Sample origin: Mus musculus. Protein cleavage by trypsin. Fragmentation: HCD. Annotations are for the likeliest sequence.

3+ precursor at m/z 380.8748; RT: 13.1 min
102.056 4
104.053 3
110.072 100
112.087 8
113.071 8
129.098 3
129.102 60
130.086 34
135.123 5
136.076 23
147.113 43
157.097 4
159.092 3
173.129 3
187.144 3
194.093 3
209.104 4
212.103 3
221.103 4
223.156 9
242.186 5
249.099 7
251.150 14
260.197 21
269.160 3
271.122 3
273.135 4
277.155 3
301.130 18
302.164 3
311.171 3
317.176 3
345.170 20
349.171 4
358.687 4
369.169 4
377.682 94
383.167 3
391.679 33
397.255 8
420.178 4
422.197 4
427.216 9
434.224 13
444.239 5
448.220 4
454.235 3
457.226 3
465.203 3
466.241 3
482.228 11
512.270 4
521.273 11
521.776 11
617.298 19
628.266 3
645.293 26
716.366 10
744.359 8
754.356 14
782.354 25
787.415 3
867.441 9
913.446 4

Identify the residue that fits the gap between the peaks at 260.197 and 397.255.
The spacing comes out at 137.058. That corresponds to histidine (H), residue mass 137.059.

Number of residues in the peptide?
Its length is 9 residues.

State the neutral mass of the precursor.
The neutral mass is 1139.603 Da, from (m/z − 1.00728) × 3.

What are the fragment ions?
147.113 -> y1 +K, 260.197 -> y2 +L, 397.255 -> y3 +H, 521.273 -> y8²⁺, 157.097 -> b2 +VG, 444.239 -> b4 +MR, 744.359 -> b6 +HY, 130.086 -> y1-NH3, 242.186 -> y2-H2O, 427.216 -> b4-NH3, 129.102 -> a2, 716.366 -> a6, 223.156 -> internal HL-CO, 251.150 -> internal HL, 273.135 -> internal HY-CO, 301.130 -> internal HY, 345.170 -> internal GMR, 482.228 -> internal GMRH, 104.053 -> immonium M, 110.072 -> immonium H, 112.087 -> immonium R-NH3, 136.076 -> immonium Y, 521.776 -> y8²⁺+i

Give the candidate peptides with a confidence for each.
* VGMRHYHLK (0.99)

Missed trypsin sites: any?
Yes; the enzyme missed 1, after R4.

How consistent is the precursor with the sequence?
Taking 380.8747 as the calculated m/z, the error equals +0.3 ppm.

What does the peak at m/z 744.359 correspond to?
It is b6 at m/z 744.359: the first 6 residues (VGMRHY), charge 1+.

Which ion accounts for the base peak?
The ion immonium H accounts for m/z 110.072: the immonium ion of histidine.